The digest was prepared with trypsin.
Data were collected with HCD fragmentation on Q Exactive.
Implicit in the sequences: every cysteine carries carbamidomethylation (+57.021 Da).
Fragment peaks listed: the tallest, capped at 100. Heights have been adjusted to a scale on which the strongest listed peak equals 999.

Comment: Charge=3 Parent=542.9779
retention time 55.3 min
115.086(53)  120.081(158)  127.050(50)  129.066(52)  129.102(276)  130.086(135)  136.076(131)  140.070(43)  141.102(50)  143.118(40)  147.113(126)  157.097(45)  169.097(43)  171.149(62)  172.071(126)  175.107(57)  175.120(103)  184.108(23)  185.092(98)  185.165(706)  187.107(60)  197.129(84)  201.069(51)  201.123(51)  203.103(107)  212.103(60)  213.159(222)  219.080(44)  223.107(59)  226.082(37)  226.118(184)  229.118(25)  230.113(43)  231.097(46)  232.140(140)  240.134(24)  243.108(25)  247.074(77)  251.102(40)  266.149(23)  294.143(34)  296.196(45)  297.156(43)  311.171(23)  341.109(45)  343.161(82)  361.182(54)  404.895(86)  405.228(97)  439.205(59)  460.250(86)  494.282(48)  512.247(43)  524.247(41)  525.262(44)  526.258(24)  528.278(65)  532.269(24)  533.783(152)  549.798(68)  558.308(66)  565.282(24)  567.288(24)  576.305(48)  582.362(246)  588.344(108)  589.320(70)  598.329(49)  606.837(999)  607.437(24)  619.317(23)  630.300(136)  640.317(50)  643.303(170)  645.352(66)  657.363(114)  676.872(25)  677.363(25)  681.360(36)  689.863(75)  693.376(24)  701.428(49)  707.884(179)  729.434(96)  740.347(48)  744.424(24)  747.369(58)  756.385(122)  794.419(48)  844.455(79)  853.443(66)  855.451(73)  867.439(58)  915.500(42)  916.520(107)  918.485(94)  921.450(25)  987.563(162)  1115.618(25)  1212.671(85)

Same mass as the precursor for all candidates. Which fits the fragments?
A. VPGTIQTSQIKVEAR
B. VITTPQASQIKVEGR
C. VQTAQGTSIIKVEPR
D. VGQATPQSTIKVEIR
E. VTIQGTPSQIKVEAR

Option B, VITTPQASQIKVEGR. Matched ions (b and y): 2 for A, 16 for B, 2 for C, 2 for D and 3 for E.

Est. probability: 0.99
Fragment annotation: y11 2+ = 606.837; a2 = 185.165; b2 = 213.159; y13 2+ = 707.884; y9 = 987.563; y2 = 232.140; y12 2+ = 657.363; y5 = 588.344; y8 = 916.520; y1 = 175.120; y4 = 460.250; y11 = 1212.671; y10-NH3 2+ = 549.798; y10 2+ = 558.308; y3 = 361.182; y11-NH3 2+ = 598.329; y6 = 701.428; y9 2+ = 494.282; b3-H2O = 296.196; internal PQA = 297.156; internal PQASQ = 512.247; y10 = 1115.618